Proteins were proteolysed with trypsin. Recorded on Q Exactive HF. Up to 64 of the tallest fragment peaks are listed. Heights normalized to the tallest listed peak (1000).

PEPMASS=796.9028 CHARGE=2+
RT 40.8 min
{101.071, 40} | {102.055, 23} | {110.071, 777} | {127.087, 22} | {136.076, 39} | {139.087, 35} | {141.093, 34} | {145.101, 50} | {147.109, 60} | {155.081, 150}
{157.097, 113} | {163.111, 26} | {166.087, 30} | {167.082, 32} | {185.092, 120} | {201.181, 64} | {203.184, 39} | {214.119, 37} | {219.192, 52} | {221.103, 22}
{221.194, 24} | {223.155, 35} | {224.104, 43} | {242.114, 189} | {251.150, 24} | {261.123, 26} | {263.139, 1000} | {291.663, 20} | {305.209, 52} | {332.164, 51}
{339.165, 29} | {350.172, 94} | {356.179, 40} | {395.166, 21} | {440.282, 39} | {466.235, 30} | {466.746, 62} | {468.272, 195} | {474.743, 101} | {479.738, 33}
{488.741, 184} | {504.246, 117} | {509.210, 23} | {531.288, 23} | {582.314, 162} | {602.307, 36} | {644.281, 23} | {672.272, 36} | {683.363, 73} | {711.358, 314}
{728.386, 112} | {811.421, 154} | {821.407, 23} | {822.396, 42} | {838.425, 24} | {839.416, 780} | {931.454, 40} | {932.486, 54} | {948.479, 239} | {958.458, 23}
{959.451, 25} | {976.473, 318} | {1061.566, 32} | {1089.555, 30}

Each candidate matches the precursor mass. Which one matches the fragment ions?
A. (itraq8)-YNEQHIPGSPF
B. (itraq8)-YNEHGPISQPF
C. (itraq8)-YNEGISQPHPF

Candidate A, (itraq8)-YNEQHIPGSPF. Matching b and y ions: 11 for A, 5 for B and 5 for C.

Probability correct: 0.99
Ions assigned:
Q immonium 101.071
E immonium 102.055
H immonium 110.071
int PG-CO 127.087
Y immonium 136.076
int PG 155.081
int SP-CO 157.097
y1 166.087
int SP-H2O 167.082
int SP 185.092
int HI-CO 223.155
int PGS-H2O 224.104
int PGS 242.114
int HI 251.150
y2 263.139
whole tag 305.209
y3-H2O 332.164
int PGSP 339.165
y3 350.172
int EQH 395.166
a1 440.282
b1 468.272
b5-H2O²⁺ 479.738
b5²⁺ 488.741
y5 504.246
int NEQH 509.210
b2 582.314
a3 683.363
b3 711.358
a4 811.421
b4-H2O 821.407
b4-NH3 822.396
b4 839.416
a5 948.479
b5-H2O 958.458
b5-NH3 959.451
b5 976.473
a6 1061.566
b6 1089.555